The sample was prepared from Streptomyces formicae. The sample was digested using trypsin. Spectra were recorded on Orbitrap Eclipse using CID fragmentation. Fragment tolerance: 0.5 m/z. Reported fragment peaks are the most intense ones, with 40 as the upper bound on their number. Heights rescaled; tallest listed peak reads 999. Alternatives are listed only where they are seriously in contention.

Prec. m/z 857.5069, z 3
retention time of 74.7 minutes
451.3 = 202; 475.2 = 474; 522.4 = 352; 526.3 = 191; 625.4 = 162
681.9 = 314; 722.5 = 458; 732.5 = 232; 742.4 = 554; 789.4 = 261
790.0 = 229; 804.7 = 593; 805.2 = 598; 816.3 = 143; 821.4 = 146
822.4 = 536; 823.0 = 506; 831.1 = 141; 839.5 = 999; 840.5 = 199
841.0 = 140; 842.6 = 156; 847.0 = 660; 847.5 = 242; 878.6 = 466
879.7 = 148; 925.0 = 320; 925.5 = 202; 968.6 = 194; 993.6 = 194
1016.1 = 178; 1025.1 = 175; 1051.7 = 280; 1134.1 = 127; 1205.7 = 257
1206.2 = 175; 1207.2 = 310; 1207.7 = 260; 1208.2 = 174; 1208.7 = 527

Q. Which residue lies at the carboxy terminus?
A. K, lysine.

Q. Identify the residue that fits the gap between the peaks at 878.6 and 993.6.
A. Gap 115.0: aspartate (D), residue mass 115.0.

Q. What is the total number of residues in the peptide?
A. Peptide length = 16 residues.

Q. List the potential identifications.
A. (+304.21)-K(+304.21)WGAPTITNDGVSIAK(+304.21)
Reliability: 0.99
Other contenders: nothing close

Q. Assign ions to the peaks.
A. 451.3 y1+; 522.4 y2+; 722.5 y4+; 878.6 y6+; 993.6 y7+; 1208.7 y9+; 1051.7 b4+; 526.3 b4++; 625.4 b6++; 681.9 b7++; 732.5 b8++; 789.4 b9++; 847.0 b10++; 925.0 b12++; 968.6 b13++; 1025.1 b14++; 1016.1 b14-H2O++; 879.7 y6+ 13C

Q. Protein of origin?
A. Chaperonin GroEL (groL, A0ABY3WTB7), residues 42 to 57 (shared; other genes: 1).

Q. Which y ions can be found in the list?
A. y1, y2, y4, y6, y7 and y9.